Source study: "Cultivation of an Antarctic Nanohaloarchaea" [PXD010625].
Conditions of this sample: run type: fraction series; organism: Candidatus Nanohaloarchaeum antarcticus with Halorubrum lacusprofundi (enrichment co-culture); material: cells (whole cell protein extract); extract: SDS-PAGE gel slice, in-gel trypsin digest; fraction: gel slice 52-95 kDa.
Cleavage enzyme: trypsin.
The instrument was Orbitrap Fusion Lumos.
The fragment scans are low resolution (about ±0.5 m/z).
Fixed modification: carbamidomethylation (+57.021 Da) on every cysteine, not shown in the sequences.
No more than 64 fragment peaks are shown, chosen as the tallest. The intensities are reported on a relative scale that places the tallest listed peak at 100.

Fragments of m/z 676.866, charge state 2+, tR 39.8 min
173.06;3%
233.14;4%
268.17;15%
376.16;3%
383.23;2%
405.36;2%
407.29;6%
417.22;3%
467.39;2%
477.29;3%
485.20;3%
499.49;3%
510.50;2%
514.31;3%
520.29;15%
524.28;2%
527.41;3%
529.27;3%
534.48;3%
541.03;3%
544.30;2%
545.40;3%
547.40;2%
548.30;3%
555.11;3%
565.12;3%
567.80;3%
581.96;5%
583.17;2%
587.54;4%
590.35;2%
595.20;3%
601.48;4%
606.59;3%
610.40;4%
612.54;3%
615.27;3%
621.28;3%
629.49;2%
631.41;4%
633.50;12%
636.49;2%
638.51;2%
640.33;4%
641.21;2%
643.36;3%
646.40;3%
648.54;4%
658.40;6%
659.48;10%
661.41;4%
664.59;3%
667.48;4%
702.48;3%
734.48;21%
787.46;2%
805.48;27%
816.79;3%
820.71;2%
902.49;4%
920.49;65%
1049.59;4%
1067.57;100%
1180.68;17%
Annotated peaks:
mz,ion
407.29,y_3
520.29,y_4
633.50,y_5
734.48,y_6
805.48,y_7
920.49,y_8
1067.57,y_9
1180.68,y_10
173.06,b_2
548.30,b_5
787.46,y_7-H2O
902.49,y_8-H2O
268.17,b_3-H2O
405.36,a_4
Ranking:
1. ATIFDATLLMTR (prob. 0.99)
Modified residues: none | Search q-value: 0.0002 | Order not fixed by the main ion series: A1-T2, M10-R12